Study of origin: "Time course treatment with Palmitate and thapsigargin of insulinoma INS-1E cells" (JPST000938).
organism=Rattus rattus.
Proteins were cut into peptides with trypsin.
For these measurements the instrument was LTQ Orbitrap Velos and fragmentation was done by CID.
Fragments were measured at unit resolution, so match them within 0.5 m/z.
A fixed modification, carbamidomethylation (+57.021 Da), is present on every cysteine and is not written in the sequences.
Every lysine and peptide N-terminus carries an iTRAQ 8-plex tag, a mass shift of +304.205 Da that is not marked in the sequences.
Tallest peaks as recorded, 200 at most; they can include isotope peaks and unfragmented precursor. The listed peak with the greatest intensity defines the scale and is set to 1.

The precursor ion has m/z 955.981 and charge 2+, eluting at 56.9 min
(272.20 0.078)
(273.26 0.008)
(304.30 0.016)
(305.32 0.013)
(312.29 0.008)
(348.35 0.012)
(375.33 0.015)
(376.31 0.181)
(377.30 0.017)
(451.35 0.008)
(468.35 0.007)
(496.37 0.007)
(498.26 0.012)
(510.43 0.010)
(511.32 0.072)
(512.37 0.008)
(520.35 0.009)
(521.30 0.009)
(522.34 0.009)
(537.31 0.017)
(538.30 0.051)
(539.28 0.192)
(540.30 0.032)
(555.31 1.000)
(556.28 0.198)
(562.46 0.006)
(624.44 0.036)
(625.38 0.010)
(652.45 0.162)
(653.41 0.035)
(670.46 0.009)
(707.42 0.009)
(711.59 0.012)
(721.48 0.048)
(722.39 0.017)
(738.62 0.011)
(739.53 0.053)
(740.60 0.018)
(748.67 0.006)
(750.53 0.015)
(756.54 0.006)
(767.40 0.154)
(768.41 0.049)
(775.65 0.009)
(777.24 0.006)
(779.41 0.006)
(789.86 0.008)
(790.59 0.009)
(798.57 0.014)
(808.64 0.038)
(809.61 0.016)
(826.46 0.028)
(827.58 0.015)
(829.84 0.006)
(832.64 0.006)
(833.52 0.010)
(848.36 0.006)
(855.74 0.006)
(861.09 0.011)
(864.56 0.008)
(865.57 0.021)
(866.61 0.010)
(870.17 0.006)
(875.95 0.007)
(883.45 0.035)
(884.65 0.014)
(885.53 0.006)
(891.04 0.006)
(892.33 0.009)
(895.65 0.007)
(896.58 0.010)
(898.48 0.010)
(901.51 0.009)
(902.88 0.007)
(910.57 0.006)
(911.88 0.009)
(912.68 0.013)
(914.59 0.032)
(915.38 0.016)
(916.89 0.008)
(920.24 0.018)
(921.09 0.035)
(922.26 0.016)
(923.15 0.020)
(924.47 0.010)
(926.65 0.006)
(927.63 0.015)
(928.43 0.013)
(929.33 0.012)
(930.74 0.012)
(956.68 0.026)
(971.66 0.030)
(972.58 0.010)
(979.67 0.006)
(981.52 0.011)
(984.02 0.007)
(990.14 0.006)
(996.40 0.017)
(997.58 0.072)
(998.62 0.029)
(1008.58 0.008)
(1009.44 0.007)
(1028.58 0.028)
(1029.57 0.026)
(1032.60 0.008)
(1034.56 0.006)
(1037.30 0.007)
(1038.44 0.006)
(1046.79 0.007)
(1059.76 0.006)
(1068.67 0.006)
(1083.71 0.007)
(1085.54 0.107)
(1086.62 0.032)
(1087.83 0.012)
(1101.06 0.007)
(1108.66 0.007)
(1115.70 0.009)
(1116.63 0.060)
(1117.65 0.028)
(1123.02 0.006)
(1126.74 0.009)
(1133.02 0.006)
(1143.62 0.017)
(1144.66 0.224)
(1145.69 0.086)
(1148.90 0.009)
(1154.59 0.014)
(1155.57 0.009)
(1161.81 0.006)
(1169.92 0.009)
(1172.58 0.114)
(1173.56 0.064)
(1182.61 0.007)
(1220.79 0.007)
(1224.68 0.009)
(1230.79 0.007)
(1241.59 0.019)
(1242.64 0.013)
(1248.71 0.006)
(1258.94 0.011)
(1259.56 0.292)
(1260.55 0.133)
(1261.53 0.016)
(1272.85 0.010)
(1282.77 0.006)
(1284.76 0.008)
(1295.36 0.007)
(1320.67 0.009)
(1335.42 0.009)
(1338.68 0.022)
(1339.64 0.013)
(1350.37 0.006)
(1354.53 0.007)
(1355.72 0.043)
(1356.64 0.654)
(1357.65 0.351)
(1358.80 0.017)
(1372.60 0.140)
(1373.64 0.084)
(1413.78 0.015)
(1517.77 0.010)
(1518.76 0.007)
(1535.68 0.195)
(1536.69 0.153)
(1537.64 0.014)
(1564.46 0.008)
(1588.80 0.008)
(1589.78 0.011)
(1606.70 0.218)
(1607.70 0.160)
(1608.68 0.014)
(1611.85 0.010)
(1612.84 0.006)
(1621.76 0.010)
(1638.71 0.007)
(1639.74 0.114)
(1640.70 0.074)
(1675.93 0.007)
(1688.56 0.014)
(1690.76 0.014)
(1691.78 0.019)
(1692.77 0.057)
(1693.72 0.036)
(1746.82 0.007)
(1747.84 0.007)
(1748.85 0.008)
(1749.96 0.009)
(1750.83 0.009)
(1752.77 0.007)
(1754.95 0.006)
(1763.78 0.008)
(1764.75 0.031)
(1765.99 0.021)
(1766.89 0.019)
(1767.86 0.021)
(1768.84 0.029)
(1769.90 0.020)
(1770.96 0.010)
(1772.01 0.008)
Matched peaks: 272.20 = y_2; 555.31 = y_5; 767.40 = y_7; 914.59 = y_8; 1028.58 = y_10; 1085.54 = y_11; 1172.58 = y_12; 1259.56 = y_13; 1372.60 = y_14; 1535.68 = y_15; 376.31 = b_1; 539.28 = b_2; 652.45 = b_3; 739.53 = b_4; 826.46 = b_5; 883.45 = b_6; 997.58 = b_8; 1144.66 = b_9; 1356.64 = b_11; 1639.74 = b_14; 538.30 = y_5-NH3; 1355.72 = y_14-NH3; 721.48 = b_4-H2O; 865.57 = b_6-H2O; 1338.68 = b_11-H2O; 511.32 = a_2; 624.44 = a_3; 1116.63 = a_9; 377.30 = b_1 13C; 540.30 = b_2 13C; 556.28 = y_5 13C; 722.39 = b_4-H2O 13C; 740.60 = b_4 13C; 827.58 = b_5 13C; 866.61 = b_6-H2O 13C; 998.62 = b_8 13C; 1086.62 = y_11 13C; 1145.69 = b_9 13C; 1173.56 = y_12 13C; 1260.55 = y_13 13C; 1339.64 = b_11-H2O 13C; 1357.65 = b_11 13C; 1373.64 = y_14 13C; 1536.69 = y_15 13C; 1640.70 = b_14 13C
Peptide candidates:
* AYLSSGGGFPDGPEPR (confidence 0.99)
Modifications: only the fixed ones | Chemical formula: C78[13C]7H127N22[15N]O27 | Theoretical neutral mass: 1909.9477 Da | Explained intensity: 72% | Bonds covered: 10 of 15